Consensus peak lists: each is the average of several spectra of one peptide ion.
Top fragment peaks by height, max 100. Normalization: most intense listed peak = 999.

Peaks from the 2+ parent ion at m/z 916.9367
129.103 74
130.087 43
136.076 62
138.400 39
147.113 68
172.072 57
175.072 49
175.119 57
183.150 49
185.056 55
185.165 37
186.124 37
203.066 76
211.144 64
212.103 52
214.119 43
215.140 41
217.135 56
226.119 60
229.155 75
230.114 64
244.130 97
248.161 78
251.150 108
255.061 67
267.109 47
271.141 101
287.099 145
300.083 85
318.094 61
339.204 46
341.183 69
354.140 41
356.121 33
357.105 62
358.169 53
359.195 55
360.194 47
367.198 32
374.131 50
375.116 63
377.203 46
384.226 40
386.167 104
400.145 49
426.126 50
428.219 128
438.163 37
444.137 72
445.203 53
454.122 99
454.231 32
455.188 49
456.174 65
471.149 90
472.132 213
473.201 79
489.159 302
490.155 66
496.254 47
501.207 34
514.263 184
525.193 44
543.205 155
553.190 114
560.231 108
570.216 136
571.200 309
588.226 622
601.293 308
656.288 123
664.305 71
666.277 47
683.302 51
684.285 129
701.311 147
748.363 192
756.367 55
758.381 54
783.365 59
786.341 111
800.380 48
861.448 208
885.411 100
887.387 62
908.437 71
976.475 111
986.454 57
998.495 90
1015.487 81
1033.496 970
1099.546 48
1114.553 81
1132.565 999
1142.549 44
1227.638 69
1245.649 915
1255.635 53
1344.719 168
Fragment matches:
y1+ +K 147.113
y2+ +T 248.161
y3+ +E 377.203
y4+ +H 514.263
y5+ +S 601.293
y6+ +F 748.363
y7+ +I 861.448
y8+ +D 976.475
y9+ +G 1033.496
y10+ +V 1132.565
y11+ +I 1245.649
y12+ +V 1344.719
b2+ +DS 203.066
b3+ +D 318.094
b4+ +G 375.116
b5+ +N 489.159
b6+ +V 588.226
b7+ +I 701.311
b8+ +V 800.380
y1-H2O+ 129.103
y1-NH3+ 130.087
y3-H2O+ 359.195
y4-H2O+ 496.254
y9-H2O+ 1015.487
y10-H2O+ 1114.553
y11-H2O+ 1227.638
b2-H2O+ 185.056
b3-H2O+ 300.083
b4-H2O+ 357.105
b5-H2O+ 471.149
b5-NH3+ 472.132
b6-H2O+ 570.216
b6-NH3+ 571.200
b7-H2O+ 683.302
b7-NH3+ 684.285
a2+ 175.072
a6+ 560.231
GN internal 172.072
NV-CO internal 186.124
NV internal 214.119
HE internal 267.109
GNV internal 271.141
DGN internal 287.099
SHE internal 354.140
SDGN internal 374.131
GNVI internal 384.226
DGNV internal 386.167
SHET internal 455.188
FSHE internal 501.207
b5+ isotope 490.155
Interpretation: DSDGNVIVGDIFSHETK (confident)
PTMs: none; Chemical formula: C78H121N21O30; Calculated monoisotopic mass: 1831.8588 Da; Bonds covered: 15 of 16

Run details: The sample derives from Escherichia coli. The data were collected using HCD fragmentation.